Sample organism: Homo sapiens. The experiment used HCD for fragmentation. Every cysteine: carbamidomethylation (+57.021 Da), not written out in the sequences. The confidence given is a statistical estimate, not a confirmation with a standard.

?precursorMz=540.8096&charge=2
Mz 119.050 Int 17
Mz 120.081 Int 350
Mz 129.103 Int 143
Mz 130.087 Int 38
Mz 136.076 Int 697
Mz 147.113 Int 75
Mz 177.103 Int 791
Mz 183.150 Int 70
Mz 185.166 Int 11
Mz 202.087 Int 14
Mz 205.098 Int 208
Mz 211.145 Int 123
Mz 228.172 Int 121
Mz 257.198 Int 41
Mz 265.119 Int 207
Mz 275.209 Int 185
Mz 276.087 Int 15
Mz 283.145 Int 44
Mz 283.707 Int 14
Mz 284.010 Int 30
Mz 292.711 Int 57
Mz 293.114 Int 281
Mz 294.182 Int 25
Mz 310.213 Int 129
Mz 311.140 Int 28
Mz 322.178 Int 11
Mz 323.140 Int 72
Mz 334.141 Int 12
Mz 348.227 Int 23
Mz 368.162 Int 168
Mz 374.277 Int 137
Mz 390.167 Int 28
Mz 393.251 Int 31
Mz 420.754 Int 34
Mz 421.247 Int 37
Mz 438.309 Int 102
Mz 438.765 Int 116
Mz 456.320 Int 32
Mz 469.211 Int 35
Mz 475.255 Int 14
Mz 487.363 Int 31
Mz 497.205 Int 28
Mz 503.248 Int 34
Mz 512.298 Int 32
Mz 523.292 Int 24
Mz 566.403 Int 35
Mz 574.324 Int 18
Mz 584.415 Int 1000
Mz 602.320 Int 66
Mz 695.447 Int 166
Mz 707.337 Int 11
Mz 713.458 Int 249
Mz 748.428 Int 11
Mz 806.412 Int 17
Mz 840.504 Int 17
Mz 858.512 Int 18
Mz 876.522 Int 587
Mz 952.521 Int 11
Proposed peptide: GFYEPIVKK [99%]
Modifications: none
Molecular formula: C53H81N11O13
Calculated mass: 1079.6015 Da
Error: +2.9 ppm
Cleavages seen: 8 of 8
Neutral mass: 1079.605 Da
Order taken from the database: none
Matched peaks: 120.081 F immonium; 129.103 y(1)-H2O; 130.087 y(1)-NH3; 136.076 Y immonium; 147.113 y(1); 177.103 a(2); 183.150 int PI-CO; 205.098 b(2); 211.145 int PI; 228.172 int VK; 257.198 y(2)-H2O; 265.119 int YE-CO; 275.209 y(2); 283.145 int FY-CO; 292.711 y(5)^2+; 293.114 int YE; 310.213 int PIV; 311.140 int FY; 348.227 y(6)-H2O^2+; 368.162 b(3); 374.277 y(3); 390.167 int YEP; 438.309 int PIVK; 438.765 y(7)^2+; 469.211 a(4); 487.363 y(4); 497.205 b(4); 503.248 int YEPI; 512.298 y(8)^2+; 584.415 y(5); 695.447 y(6)-H2O; 707.337 b(6); 713.458 y(6); 806.412 b(7); 858.512 y(7)-H2O; 876.522 y(7)